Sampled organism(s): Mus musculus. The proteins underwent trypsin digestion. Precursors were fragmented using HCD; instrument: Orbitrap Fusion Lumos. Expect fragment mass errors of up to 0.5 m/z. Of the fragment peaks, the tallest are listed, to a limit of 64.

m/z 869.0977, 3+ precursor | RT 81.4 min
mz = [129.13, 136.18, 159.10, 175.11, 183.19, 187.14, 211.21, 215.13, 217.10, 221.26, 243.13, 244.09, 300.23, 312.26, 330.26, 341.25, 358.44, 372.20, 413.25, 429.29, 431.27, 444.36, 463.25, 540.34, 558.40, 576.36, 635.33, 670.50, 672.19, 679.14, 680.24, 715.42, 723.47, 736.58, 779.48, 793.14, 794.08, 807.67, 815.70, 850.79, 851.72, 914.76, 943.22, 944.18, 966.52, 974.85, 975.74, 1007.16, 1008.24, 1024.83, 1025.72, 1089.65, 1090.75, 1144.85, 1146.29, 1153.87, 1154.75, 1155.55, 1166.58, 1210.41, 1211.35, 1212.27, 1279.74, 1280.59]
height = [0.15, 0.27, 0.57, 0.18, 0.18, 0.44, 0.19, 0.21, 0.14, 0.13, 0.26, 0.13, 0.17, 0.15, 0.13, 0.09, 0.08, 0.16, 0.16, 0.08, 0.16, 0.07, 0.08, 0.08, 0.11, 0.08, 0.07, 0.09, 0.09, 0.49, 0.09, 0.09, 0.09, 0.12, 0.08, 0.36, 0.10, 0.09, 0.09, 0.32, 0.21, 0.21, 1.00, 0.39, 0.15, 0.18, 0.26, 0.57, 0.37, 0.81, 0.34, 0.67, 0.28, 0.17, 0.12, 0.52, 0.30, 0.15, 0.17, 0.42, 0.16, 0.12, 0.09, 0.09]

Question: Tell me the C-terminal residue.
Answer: Arginine, i.e. R.

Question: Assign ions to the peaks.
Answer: 175.11 is y1 | 715.42 is y6 | 358.44 is y6++ | 444.36 is y8++ | 679.14 is y12++ | 736.58 is y13++ | 793.14 is y14++ | 850.79 is y15++ | 914.76 is y16++ | 943.22 is y17++ | 1024.83 is y18++ | 1153.87 is y20++ | 1210.41 is y21++ | 187.14 is b2 | 300.23 is b3 | 429.29 is b4 | 540.34 is b5-H2O | 159.10 is a2 | 558.40 is b5 or y10++ | 136.18 is Y immonium

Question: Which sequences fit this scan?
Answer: SVLEEYGQDLDQLVEGDRVGVER
P(correct): 99%

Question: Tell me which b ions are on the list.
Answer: b2, b3 and b4.